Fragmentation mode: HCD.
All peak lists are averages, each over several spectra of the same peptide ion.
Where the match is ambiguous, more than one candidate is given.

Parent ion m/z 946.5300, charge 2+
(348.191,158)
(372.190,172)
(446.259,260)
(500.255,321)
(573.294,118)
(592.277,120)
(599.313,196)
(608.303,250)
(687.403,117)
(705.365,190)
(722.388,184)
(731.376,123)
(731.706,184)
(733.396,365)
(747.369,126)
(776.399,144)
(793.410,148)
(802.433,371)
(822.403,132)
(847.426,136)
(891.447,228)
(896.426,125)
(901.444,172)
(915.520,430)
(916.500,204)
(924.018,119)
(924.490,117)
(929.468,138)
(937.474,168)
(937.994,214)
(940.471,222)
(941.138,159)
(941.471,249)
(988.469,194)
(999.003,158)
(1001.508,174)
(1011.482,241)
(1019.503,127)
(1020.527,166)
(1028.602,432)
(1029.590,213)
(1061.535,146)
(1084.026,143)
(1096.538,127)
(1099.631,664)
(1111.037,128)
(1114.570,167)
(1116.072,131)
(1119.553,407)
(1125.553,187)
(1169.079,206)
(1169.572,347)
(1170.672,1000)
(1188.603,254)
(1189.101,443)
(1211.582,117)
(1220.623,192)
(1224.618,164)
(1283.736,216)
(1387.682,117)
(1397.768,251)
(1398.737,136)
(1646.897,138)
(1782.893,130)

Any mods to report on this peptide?
No modifications to list.

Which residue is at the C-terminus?
K, that is, lysine.

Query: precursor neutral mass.
1891.045 Da [(m/z − 1.00728) × 2].

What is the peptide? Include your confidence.
VFTFNLAALLDLQGLEK
Assignment confidence: very high, 99%
Other candidates: -

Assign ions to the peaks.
{"y11": 1170.672, "y10": 1099.631, "y9": 1028.602, "y8": 915.520, "y7": 802.433, "y4": 446.259, "b11-NH3": 1188.603, "y13": 1397.768, "y12": 1283.736, "y9 13C": 1029.590, "b6-NH3": 705.365, "b6": 722.388, "b3": 348.191, "b7": 793.410, "b7-NH3": 776.399, "b8-NH3": 847.426, "b5-NH3": 592.277, "y6": 687.403}

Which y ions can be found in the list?
y4, y6, y7, y8, y9, y10, y11, y12 and y13.

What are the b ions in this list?
b3, b6 and b7.